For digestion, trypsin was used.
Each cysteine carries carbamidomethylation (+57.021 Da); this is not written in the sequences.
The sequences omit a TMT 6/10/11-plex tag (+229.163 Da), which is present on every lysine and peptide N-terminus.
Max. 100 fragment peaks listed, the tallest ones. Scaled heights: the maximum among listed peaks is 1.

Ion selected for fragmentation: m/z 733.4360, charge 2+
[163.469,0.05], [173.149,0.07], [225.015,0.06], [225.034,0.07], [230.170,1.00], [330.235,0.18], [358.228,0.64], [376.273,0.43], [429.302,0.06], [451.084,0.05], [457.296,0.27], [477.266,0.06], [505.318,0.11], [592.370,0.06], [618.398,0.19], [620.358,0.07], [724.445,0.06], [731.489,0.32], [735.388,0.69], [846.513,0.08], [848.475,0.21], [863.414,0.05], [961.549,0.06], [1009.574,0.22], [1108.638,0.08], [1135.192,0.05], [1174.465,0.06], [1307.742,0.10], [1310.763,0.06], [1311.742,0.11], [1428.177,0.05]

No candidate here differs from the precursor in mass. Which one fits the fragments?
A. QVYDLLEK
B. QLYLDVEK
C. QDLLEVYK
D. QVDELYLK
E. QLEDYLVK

It is A, QVYDLLEK. Count the b and y ions that match: 13 for A, 5 for B, 3 for C, 5 for D and 3 for E.

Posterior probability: 0.99
Assigned peaks: 376.273 is y_1, 505.318 is y_2, 618.398 is y_3, 731.489 is y_4, 846.513 is y_5, 1009.574 is y_6, 1108.638 is y_7, 358.228 is b_1, 457.296 is b_2, 620.358 is b_3, 735.388 is b_4, 848.475 is b_5, 961.549 is b_6, 330.235 is a_1, 429.302 is a_2, 592.370 is a_3, 724.445 is p-H2O²⁺, 230.170 is cleaved tag